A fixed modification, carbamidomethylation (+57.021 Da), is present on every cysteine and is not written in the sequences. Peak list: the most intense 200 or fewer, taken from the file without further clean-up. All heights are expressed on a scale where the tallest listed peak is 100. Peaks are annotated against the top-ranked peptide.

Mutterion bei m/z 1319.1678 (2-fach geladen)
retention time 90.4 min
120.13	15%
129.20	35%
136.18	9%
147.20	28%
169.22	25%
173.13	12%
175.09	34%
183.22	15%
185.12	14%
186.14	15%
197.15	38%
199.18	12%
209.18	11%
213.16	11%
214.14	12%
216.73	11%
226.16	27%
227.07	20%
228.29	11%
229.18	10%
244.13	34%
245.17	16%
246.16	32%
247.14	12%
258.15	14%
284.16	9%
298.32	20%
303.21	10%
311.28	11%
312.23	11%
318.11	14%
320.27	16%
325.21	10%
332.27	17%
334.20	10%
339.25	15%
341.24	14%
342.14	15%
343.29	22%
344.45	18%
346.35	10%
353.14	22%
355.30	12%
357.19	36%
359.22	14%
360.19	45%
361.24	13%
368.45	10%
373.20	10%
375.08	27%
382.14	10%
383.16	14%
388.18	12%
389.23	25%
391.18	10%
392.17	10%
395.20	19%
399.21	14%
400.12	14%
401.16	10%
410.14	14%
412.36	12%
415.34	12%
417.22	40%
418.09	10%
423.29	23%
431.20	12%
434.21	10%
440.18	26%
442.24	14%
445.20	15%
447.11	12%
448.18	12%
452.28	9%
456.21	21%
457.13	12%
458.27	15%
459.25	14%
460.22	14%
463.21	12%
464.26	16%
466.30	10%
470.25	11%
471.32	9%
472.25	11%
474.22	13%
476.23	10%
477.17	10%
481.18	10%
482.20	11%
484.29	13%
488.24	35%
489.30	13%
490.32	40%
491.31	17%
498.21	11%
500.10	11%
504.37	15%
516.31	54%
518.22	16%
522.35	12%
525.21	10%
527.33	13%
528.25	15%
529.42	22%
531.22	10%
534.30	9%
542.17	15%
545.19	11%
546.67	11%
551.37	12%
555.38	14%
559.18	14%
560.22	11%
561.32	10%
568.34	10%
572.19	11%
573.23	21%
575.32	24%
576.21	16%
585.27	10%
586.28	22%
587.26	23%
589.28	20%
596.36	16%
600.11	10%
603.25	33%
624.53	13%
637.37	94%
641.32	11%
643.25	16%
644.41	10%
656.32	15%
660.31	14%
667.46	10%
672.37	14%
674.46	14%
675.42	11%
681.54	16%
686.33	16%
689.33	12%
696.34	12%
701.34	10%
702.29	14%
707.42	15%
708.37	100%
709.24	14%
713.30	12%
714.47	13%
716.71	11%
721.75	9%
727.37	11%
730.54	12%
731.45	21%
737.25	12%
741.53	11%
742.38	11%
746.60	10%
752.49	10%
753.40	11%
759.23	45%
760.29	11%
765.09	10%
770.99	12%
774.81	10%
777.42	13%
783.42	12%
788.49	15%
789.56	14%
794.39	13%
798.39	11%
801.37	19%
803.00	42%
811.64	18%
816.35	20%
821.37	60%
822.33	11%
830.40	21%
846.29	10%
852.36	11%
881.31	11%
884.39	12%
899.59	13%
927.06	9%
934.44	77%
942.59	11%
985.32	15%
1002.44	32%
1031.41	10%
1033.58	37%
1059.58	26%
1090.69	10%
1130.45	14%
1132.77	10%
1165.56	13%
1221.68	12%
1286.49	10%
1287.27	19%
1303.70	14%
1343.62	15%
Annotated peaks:
y1	147.20
y2	246.16
y3	375.08
y4	490.32
y5	637.37
y6	708.37
y7	821.37
y8	934.44
y9	1033.58
y10	1132.77
y12	1303.70
b2	244.13
b3	341.24
b4	440.18
b5	603.25
b6	660.31
b7	759.23
b8	830.40
b10	1059.58
b15^2+	803.00
y1-18	129.20
b2-18	226.16
b4-17	423.29
b5-18	585.27
b5-17	586.28
b6-17	643.25
b7-17	742.38
a5	575.32
imm(F)	120.13
imm(Y)	136.18
y4 isotope	491.31
y6 isotope	709.24
b7 isotope	760.29
y7 isotope	822.33
Best candidate: DKPVYGVANDM[Oxidation]QGNVVLLAFDEVK
Posterior probability: 0.99
Monoisotopic mass: 2636.3156 Da
Share of listed intensity explained: 30%
Backbone bonds with an ion: 19 of 23
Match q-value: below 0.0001
Precursor neutral mass: 2636.321 Da
Order taken from the database: D1-K2, N9-D10, M11-Q12, G13-N14

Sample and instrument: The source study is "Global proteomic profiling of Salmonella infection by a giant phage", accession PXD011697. The material is from Salmonella phage SPN3US. Conditions of this sample: material: cells; medium: M9CA medium with glucose. Proteins were cut into peptides with trypsin. The data come from Orbitrap Fusion Lumos. Fragment m/z values are accurate only to about 0.5.